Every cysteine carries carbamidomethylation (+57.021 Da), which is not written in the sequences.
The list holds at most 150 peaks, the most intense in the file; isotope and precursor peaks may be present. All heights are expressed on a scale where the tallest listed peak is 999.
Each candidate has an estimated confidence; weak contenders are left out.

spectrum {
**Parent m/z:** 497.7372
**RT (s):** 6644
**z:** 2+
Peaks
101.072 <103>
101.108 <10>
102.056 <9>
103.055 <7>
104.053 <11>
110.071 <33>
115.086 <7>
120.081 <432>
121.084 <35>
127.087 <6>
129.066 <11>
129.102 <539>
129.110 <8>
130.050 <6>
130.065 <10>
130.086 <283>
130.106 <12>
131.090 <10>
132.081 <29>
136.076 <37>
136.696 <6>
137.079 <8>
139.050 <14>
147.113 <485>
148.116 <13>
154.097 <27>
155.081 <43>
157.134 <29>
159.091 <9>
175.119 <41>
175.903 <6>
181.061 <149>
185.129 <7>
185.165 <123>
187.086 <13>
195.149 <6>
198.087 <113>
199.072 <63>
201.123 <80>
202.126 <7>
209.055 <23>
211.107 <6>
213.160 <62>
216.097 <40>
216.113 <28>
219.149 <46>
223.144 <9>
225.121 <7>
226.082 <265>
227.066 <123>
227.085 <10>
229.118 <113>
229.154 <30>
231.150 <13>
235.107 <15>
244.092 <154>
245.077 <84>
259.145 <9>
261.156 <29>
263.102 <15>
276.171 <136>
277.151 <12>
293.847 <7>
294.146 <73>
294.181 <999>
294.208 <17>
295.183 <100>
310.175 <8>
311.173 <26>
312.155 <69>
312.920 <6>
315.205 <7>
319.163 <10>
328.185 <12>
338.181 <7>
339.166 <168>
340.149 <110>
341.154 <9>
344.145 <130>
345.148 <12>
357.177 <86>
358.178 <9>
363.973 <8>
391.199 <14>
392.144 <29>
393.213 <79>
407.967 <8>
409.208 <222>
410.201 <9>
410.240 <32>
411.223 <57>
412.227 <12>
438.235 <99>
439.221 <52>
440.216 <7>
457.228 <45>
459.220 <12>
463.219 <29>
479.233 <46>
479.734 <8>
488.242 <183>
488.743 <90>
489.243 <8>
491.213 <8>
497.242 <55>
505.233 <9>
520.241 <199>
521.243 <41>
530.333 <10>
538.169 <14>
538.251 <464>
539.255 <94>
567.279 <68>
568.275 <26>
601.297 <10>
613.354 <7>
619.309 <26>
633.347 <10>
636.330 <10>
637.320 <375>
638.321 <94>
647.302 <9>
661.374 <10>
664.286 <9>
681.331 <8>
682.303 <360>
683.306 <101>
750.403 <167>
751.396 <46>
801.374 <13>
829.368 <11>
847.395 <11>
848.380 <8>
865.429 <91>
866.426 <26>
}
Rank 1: EDLVEDFK
Est. probability: 99%
Modifications: none
Calculated monoisotopic mass: 993.4655 Da
Explained intensity: 63%
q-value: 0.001
Specificity: one end was not made by the enzyme
Order not shown by the fragments: none
Assigned peaks: 147.113 -> y1; 294.181 -> y2; 409.208 -> y3; 538.251 -> y4; 637.320 -> y5; 319.163 -> y5++; 750.403 -> y6; 865.429 -> y7; 245.077 -> b2; 457.228 -> b4; 129.102 -> y1-H2O; 130.086 -> y1-NH3; 276.171 -> y2-H2O; 277.151 -> y2-NH3; 391.199 -> y3-H2O; 520.241 -> y4-H2O; 619.309 -> y5-H2O; 227.066 -> b2-H2O; 340.149 -> b3-H2O; 439.221 -> b4-H2O; 102.056 -> a1; 185.165 -> internal LV-CO; 201.123 -> internal DL-CO; 213.160 -> internal LV; 229.118 -> internal DL; 235.107 -> internal DF-CO; 263.102 -> internal DF; 328.185 -> internal DLV; 344.145 -> internal VED; 392.144 -> internal EDF; 491.213 -> internal VEDF; 101.108 -> Imm-K; 120.081 -> Imm-F; 121.084 -> Imm-F M+1; 131.090 -> y1-NH3 M+1; 148.116 -> y1 M+1; 202.126 -> internal DL-CO M+1; 295.183 -> y2 M+1; 341.154 -> b3-H2O M+1; 345.148 -> internal VED M+1; 521.243 -> y4-H2O M+1; 539.255 -> y4 M+1; 638.321 -> y5 M+1; 866.426 -> y7 M+1

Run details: The sample was prepared from Homo sapiens. Protease used: trypsin. Note that the data were acquired on Q Exactive Plus with HCD fragmentation.